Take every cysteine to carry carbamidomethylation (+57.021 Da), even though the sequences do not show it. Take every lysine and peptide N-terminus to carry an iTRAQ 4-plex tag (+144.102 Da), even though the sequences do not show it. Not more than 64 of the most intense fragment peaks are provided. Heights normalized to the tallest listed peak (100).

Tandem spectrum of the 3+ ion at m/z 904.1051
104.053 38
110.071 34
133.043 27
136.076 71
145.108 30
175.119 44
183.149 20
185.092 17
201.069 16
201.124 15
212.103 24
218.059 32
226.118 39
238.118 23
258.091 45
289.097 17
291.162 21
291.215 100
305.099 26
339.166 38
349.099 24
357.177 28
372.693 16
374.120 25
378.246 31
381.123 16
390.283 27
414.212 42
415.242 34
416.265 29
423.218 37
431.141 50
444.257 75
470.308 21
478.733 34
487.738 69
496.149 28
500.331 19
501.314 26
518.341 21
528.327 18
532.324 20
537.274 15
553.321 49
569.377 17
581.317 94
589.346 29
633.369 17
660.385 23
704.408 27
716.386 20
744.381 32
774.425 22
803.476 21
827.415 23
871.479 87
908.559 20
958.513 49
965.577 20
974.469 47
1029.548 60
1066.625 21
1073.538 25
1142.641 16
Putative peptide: EGLHYTEVCGYDIASPNAGPLFR
Certainty: very high
Calculated monoisotopic mass: 2709.2979 Da | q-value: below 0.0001 | Organism: Mus musculus | Neutral mass: 2709.293 Da | Order not shown by the fragments: E1-L3, C9-D12, P20-F22
Labelled peaks: 581.317 [b(4)]; 871.479 [y(8)]; 444.257 [b(3)]; 136.076 [imm(Y)]; 487.738 [b(7)^2+]; 1029.548 [y(10)]; 958.513 [y(9)]; 553.321 [a(4)]; 974.469 [b(7)]; 175.119 [y(1)]; 414.212 [b(6)-H2O^2+]; 226.118 [AGP internal]; 423.218 [b(6)^2+]; 478.733 [b(7)-H2O^2+]; 110.071 [imm(H)]; 218.059 [CG internal]; 744.381 [b(5)]; 145.108 [tag ion]; 416.265 [a(3)]; 589.346 [y(5)]; 496.149 [CGYD internal]; 133.043 [imm(C(cam))]; 1073.538 [b(8)]; 212.103 [PN internal]; 660.385 [y(6)]; 827.415 [b(6)-H2O]; 774.425 [y(7)]; 291.162 [b(4)^2+]; 716.386 [a(5)]; 532.324 [y(4)]; 185.092 [SP internal]; 372.693 [b(5)^2+]; 381.123 [CGY internal]; 1142.641 [y(11)]; 537.274 [b(8)^2+]

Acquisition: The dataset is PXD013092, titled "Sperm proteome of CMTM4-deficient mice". The sample originates from Mus musculus. Sample conditions: material: sperm; itraq mix: Cmtm4 knockout and wild type. enzyme=trypsin. Measurements were performed with Q Exactive as the instrument.